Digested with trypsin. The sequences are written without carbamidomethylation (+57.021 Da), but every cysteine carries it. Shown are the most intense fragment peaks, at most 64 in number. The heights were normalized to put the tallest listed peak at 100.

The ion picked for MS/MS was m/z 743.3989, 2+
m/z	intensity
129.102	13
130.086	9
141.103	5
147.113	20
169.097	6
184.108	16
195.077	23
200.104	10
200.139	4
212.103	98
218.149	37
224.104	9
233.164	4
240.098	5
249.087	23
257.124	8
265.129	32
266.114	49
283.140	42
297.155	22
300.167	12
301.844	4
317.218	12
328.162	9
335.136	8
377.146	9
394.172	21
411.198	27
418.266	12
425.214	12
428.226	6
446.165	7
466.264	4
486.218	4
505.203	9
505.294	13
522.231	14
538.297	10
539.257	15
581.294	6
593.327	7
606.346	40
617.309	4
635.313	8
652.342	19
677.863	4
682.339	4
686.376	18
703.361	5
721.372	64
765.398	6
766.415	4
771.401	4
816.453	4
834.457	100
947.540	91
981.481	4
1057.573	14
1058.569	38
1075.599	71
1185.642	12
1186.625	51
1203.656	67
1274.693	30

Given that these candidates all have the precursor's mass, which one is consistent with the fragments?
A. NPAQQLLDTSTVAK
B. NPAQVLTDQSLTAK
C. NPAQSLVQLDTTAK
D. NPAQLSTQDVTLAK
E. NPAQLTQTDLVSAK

A, sequence NPAQQLLDTSTVAK.

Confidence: 0.99
Marked peaks:
ion	m/z
y1-H2O	129.102
y1-NH3	130.086
internal-PA-CO	141.103
y1	147.113
internal-PA	169.097
a2	184.108
b2-NH3	195.077
internal-AQ	200.104
y2-H2O	200.139
b2	212.103
y2	218.149
internal-QQ	257.124
b3-H2O	265.129
b3-NH3	266.114
b3	283.140
internal-PAQ	297.155
y3	317.218
internal-AQQ	328.162
b4-NH3	394.172
b4	411.198
y4	418.266
internal-PAQQ	425.214
y5	505.294
b5-NH3	522.231
y10 2+	538.297
b5	539.257
y11-H2O 2+	593.327
y6	606.346
b6-NH3	635.313
b6	652.342
y13-NH3 2+	677.863
y13 2+	686.376
y7-H2O	703.361
y7	721.372
y8	834.457
y9	947.540
y10-NH3	1058.569
y10	1075.599
y11-H2O	1185.642
y11-NH3	1186.625
y11	1203.656
y12	1274.693